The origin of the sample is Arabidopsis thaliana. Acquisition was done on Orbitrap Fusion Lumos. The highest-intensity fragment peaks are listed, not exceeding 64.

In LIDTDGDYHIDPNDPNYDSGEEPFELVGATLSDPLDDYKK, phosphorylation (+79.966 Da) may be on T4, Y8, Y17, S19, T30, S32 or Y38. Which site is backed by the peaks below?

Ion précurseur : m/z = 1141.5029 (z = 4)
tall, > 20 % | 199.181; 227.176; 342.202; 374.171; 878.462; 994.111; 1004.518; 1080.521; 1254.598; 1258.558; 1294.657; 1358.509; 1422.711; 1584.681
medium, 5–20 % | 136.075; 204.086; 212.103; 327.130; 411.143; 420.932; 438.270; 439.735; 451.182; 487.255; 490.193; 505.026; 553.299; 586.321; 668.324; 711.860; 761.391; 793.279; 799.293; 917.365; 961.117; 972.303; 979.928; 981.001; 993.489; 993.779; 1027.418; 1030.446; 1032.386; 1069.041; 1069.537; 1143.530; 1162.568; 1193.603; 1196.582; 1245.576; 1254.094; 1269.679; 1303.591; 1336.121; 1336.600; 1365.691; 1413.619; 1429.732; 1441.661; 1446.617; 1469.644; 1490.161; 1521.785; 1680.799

When tested against b17²⁺ at 979.928 and y22²⁺ at 1245.576, the placement at S19 holds and the placement at Y17 does not. A modification at S19 accounts for b11 at 1258.558, y26²⁺ at 1490.161 and b14 at 1584.681, whereas one at Y8 does not. On the basis of y18²⁺ at 1004.518, y11 at 1294.657 and y13 at 1422.711, the site that fits is S19, not T30. The modification is on S19: LIDTDGDYHIDPNDPNYDS(ph)GEEPFELVGATLSDPLDDYKK.

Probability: 0.99
Assignments:
| m/z | ion |
|---|---|
| 438.270 | y3 +YKK |
| 553.299 | y4 +D |
| 668.324 | y5 +D |
| 878.462 | y7 +PL |
| 439.735 | y7²⁺ |
| 993.489 | y8 +D |
| 1080.521 | y9 +S |
| 1193.603 | y10 +L |
| 1294.657 | y11 +T |
| 1365.691 | y12 +A |
| 1422.711 | y13 +G |
| 711.860 | y13²⁺ |
| 1521.785 | y14 +V |
| 761.391 | y14²⁺ |
| 1004.518 | y18²⁺ |
| 1069.041 | y19²⁺ +E |
| 1245.576 | y22²⁺ +S(ph)GE |
| 1490.161 | y26²⁺ |
| 993.779 | y26³⁺ |
| 227.176 | b2 +LI |
| 342.202 | b3 +D |
| 1030.446 | b9 |
| 1143.530 | b10 +I |
| 1258.558 | b11 +D |
| 1469.644 | b13 +PN |
| 1584.681 | b14 +D |
| 979.928 | b17²⁺ +PNY |
| 1196.582 | y22-H3PO4²⁺ |
| 1254.094 | y23-H3PO4²⁺ |
| 199.181 | a2 |
| 1441.661 | a13 |
| 212.103 | PN internal |
| 327.130 | DPN internal |
| 374.171 | EPF internal |
| 487.255 | PFEL internal |
| 490.193 | DPNY internal |
| 586.321 | PFELV internal |
| 136.075 | Y immonium |
| 994.111 | y26³⁺ M+1 |
| 1069.537 | y19²⁺ M+1 |
| 1254.598 | y23-H3PO4²⁺ M+1 |